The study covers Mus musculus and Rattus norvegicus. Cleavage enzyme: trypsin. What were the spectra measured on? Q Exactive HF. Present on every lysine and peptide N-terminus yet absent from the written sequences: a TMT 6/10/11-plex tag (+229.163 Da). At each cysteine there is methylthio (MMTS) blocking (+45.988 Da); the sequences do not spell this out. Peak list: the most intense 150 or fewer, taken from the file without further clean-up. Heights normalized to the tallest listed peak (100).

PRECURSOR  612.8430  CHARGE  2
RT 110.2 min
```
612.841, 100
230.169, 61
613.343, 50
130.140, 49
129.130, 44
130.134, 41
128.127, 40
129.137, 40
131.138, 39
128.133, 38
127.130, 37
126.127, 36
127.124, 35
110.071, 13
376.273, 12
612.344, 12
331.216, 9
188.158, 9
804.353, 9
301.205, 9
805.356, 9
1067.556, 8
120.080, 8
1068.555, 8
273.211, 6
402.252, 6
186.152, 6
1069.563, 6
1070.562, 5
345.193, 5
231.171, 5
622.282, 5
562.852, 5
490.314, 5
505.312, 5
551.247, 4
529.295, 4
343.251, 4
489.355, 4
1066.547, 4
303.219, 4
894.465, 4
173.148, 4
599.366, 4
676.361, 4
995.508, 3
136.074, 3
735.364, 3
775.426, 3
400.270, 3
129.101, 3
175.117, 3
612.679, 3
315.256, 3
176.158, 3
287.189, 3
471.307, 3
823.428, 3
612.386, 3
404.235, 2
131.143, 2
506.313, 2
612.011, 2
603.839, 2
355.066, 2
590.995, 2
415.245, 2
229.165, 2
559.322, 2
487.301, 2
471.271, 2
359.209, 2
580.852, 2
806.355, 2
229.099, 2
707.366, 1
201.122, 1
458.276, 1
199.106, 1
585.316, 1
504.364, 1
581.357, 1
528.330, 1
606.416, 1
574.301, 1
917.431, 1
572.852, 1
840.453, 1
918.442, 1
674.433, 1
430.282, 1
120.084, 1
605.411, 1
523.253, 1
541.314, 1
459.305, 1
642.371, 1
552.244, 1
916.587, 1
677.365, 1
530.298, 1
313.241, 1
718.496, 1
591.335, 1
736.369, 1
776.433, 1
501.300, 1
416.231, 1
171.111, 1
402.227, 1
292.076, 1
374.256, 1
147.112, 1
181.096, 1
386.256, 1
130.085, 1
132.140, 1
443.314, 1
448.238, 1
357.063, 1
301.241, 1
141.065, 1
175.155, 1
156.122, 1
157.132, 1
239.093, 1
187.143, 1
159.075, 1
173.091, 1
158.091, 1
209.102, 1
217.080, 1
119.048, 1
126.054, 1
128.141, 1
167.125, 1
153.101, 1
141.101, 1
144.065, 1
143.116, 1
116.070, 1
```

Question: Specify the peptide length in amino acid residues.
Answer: 7 amino acid residues.

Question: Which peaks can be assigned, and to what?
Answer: reporter (126.127) | reporter (127.124) | reporter (127.130) | reporter (128.127) | reporter (128.133) | reporter (128.141) | reporter (129.130) | reporter (129.137) | reporter (130.134) | reporter (130.140) | reporter (131.138) | reporter (131.143) | reporter 13C (132.140) | tag ion (230.169) | tag ion 13C (231.171) | a_1 (303.219) | b_1 (331.216) | a_2 (374.256) | y_1 (376.273) | b_2 (402.252) | y_2 (490.314) | a_3 (523.253) | b_3 (551.247) | parent-H2O++ (603.839) | parent++ (612.841) | parent++ 13C (613.343) | b_4 (622.282) | y_4 (674.433) | a_5 (707.366) | b_5 (735.364) | b_5 13C (736.369) | y_5 (823.428) | y_6 (894.465)

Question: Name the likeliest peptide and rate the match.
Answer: TACAINK (prob. 99%)

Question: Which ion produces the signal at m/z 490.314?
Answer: The peak at m/z 490.314 comes from y_2, that is, the last 2 residues (NK), charge 1+.

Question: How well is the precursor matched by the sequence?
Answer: The error is -4.7 ppm relative to the theoretical m/z of 612.8459.

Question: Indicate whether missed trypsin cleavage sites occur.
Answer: No.

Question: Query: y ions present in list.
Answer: y1, y2, y4, y5 and y6.